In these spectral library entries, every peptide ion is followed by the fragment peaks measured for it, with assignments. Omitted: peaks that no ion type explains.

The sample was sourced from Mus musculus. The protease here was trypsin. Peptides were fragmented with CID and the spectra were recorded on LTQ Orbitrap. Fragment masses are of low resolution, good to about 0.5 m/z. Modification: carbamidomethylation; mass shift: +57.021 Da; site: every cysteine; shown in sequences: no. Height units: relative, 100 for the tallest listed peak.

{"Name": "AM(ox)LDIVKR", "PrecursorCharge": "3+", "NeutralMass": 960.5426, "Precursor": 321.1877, "peaks": [[175.05, 4, "y1"], [258.29, 35, "y4(2+)"], [303.14, 14, "y2"], [372.20, 100, "y6(2+)"], [402.28, 5, "y3"], [445.80, 61, "y7(2+)"], [447.11, 5, "b4"], [515.31, 3, "y4"]]}
Probability: 0.99

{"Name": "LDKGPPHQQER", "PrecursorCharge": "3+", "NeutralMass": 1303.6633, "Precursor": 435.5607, "peaks": [[175.28, 4, "y1"], [201.08, 3, "a2"], [229.13, 4, "b2"], [304.20, 3, "y2"], [339.26, 2, "b3-H2O"], [349.32, 5, "y5(2+)"], [359.69, 54, "y9(3+)"], [397.91, 31, "y6(2+)"], [446.27, 16, "y7(2+)"], [474.97, 100, "y8(2+)"], [538.74, 53, "y9(2+)"], [560.20, 24, "y4"], [561.31, 4, "y4 isotope"], [565.83, 5, "b10(2+)"], [587.56, 11, "y10-H2O(2+)"], [596.50, 55, "y10(2+)"], [697.38, 7, "y5"], [745.48, 3, "b7"], [794.43, 8, "y6"], [795.39, 2, "y6 isotope"], [948.52, 3, "y8"]]}
Probability: 0.99